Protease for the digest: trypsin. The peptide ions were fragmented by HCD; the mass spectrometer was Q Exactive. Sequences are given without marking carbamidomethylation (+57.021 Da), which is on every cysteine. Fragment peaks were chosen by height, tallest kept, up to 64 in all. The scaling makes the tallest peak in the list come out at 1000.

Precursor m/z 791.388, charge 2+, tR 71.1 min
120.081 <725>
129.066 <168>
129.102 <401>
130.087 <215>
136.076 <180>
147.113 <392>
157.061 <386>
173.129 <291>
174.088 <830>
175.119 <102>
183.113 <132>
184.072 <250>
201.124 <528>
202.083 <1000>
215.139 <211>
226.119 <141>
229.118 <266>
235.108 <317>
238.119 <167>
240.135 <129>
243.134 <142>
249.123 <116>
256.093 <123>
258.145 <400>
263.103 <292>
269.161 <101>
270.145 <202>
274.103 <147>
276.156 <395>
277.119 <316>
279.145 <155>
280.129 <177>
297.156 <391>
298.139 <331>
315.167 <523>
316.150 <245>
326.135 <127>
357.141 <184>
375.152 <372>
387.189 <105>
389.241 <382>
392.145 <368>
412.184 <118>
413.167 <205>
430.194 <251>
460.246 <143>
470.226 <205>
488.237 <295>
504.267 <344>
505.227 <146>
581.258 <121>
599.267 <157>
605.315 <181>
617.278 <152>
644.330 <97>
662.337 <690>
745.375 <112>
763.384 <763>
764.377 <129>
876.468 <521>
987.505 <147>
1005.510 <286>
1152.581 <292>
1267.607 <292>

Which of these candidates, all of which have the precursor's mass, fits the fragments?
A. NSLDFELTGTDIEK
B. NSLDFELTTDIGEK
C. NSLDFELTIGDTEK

A.

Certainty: confident
Ion assignments: 120.081 [immonium F] | 129.102 [y1-H2O] | 130.087 [y1-NH3] | 147.113 [y1] | 173.129 [int(SL-CO)] | 174.088 [a2] | 183.113 [int(SL-H2O)] | 184.072 [b2-H2O] | 201.124 [int(SL)] | 202.083 [b2] | 215.139 [int(LT)] | 229.118 [int(LD)] | 235.108 [int(DF-CO)] | 243.134 [int(EL)] | 249.123 [int(FE-CO)] | 256.093 [int(GTD-H2O)] | 258.145 [y2-H2O] | 263.103 [int(DF)] | 274.103 [int(GTD)] | 276.156 [y2] | 277.119 [int(FE)] | 297.156 [b3-H2O] | 298.139 [b3-NH3] | 315.167 [b3] | 316.150 [int(SLD)] | 375.152 [int(TGTD)] | 387.189 [int(GTDI)] | 389.241 [y3] | 392.145 [int(DFE)] | 412.184 [b4-H2O] | 413.167 [b4-NH3] | 430.194 [b4] | 504.267 [y4] | 505.227 [int(LDFE)] | 605.315 [y5] | 644.330 [y6-H2O] | 662.337 [y6] | 745.375 [y7-H2O] | 763.384 [y7] | 876.468 [y8] | 987.505 [y9-H2O] | 1005.510 [y9] | 1152.581 [y10] | 1267.607 [y11]